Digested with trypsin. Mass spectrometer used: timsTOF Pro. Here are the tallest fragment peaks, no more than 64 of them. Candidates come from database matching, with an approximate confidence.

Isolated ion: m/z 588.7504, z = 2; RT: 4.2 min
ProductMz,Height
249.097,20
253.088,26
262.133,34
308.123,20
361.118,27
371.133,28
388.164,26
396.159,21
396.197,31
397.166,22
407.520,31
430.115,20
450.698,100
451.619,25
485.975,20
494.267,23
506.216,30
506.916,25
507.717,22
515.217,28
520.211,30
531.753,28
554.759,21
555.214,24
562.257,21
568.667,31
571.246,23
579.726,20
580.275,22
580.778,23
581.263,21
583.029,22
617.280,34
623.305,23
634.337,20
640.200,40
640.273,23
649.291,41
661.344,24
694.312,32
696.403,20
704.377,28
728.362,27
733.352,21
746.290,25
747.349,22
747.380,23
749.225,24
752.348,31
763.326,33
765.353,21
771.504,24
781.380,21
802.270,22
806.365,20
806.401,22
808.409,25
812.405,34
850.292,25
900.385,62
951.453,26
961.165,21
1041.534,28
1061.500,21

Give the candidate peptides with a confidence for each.
FEHNNC[Carbamidomethyl]LDK
Confidence in the match: 0.99
Not ruled out: -

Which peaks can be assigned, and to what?
450.698: y7++; 900.385: y7+; 649.291: y5+; 262.133: y2+; 763.326: y6+; 506.216: y8-H2O++; 515.217: y8++; 746.290: y6-NH3+; 802.270: b6+; 396.159: b3-H2O+

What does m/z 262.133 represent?
What appears at m/z 262.133 is y2+, namely the last 2 residues (DK), charge 1+.

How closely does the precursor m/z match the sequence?
The expected m/z is 588.7588, making the error -14.2 ppm.

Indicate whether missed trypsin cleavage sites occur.
Missed sites: 0.

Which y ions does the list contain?
y2, y5, y6, y7 and y8.